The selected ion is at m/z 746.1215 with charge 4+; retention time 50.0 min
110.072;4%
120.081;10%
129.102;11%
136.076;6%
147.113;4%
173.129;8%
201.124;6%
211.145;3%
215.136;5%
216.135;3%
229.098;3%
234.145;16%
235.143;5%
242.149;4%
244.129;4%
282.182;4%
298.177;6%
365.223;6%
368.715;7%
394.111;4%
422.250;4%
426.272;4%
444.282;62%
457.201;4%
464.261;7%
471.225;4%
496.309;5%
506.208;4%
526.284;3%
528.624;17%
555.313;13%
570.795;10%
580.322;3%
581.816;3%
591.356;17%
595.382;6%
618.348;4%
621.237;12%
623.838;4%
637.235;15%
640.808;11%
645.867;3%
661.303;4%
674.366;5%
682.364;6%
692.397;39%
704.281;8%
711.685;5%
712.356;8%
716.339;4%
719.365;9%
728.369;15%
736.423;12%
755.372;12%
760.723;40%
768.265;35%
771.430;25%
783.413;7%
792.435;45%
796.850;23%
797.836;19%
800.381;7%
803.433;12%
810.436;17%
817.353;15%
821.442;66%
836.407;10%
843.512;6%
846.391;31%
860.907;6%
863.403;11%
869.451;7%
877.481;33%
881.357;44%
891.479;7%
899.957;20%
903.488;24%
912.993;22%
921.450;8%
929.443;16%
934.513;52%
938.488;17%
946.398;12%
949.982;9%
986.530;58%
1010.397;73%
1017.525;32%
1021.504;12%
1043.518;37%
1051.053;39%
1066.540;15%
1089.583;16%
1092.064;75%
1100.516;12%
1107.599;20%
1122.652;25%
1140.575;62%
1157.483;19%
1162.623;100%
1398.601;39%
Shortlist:
* KDMMDM(ox)LEFAGLHGVKPMIETFPLSK [likely, 70%]
* KDM(ox)MDMLEFAGLHGVKPMIETFPLSK [unlikely, 15%]
* KDMM(ox)DMLEFAGLHGVKPMIETFPLSK [unlikely, 15%]
These differ only in where the modification sits.
Neutral mass: 2980.457 Da
Peak annotations, assuming the first: y1 (147.11) | y2 (234.15) | y4 (444.28) | y5 (591.36) | y6 (692.40) | y7 (821.44) | y8 (934.51) | y10 (1162.62) | y10++ (581.82) | y11++ (645.87) | y14++ (792.44) | y14+++ (528.62) | y16++ (877.48) | y17++ (912.99) | y18++ (986.53) | y19++ (1051.05) | y20++ (1107.60) | b2 (244.13) | b4 (506.21) | b5 (621.24) | b6 (768.27) | b7 (881.36) | b8 (1010.40) | b9 (1157.48) | b12 (1398.60) | b14++ (796.85) | b15++ (846.39) | y1-H2O (129.10) | y4-H2O (426.27) | y7-H2O (803.43) | b7-CH4SO (817.35) | b8-CH4SO (946.40) | a2 (216.14) | internal-LS-CO (173.13) | internal-LS (201.12) | internal-PL (211.15) | internal-PM (229.10) | internal-AGL (242.15) | internal-PLS (298.18) | internal-MDM(ox) (394.11) | internal-HGVK (422.25) | internal-PMIE (471.23) | immonium H (110.07) | immonium F (120.08)

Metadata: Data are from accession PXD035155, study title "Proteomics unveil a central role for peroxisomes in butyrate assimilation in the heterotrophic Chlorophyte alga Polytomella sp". The sample analysed here came from Polytomella sp. SAG 198.80. Total cell proteins stacked in 12% SDS-PAGE, in-gel trypsin digestion; nanoLC-MS/MS on Ultimate 3000 RSLCnano with C18 column (80 min gradient) and Q Exactive HF; label-free MS1 quantification. Sample conditions: strain: SAG 198.80; material: cells; medium: HBP medium with butyrate (1 gC/L); time: exponential growth phase. The protein sample was treated with trypsin for digestion. Instrument used: Q Exactive HF.